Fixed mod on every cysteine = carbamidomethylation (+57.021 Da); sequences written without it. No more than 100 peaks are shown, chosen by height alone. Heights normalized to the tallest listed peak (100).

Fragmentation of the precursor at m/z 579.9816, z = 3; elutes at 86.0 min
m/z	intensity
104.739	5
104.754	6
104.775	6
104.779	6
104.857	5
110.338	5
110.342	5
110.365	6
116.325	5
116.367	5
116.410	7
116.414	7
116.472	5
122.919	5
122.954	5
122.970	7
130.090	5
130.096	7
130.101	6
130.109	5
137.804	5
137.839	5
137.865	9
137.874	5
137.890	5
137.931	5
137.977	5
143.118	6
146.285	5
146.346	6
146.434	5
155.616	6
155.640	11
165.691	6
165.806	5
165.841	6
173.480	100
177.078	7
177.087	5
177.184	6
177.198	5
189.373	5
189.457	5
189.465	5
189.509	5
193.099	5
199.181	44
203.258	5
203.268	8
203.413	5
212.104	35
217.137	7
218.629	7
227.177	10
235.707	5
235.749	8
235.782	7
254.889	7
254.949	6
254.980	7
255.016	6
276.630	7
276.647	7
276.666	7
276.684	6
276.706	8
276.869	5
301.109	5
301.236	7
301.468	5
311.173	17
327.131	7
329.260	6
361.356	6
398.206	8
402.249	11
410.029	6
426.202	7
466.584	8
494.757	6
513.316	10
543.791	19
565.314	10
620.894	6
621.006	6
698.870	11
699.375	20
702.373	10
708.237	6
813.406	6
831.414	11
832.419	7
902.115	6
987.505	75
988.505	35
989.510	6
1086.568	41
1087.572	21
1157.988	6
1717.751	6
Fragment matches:
y4	402.249
y5	565.314
y6	702.373
y7	831.414
y9	987.505
y10	1086.568
y10++	543.791
y13++	698.870
b2	227.177
y7-H2O	813.406
a2	199.181
internal-PNV	311.173
internal-DPN	327.131
internal-DPNV	426.202
y7 M+1	832.419
y9 M+1	988.505
y9 M+2	989.510
y10 M+1	1087.572
Top hit: ILDPNVVGVEHYGVAR
Match probability: 99%
PTMs: none
Bond coverage: 8 of 15
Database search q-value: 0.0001
From protein: ATP synthase subunit beta (atpD, Q72E04)
Location: 351-366
Organism: Nitratidesulfovibrio vulgaris
Order not fixed by the main ion series: P4-V6, G8-V9, G13-R16

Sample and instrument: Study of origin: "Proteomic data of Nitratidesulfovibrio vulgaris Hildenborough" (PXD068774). Sample source (organism): Nitratidesulfovibrio vulgaris str. Hildenborough. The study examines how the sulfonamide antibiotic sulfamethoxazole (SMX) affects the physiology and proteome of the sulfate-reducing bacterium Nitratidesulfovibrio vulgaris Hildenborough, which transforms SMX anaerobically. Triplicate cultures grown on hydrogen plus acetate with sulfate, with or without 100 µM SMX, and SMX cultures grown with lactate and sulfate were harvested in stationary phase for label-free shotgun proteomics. Experimental condition: strain: Hildenborough DSM 644; material: whole cell pellet; treatment: no sulfamethoxazole; dose: 0 µM; medium: hydrogen, acetate, sulfate; time: day 31, late stationary phase; extract: tryptic digest of crude extract. Enzymatic digestion was performed using trypsin. Recorded with HCD fragmentation (instrument: Orbitrap Fusion).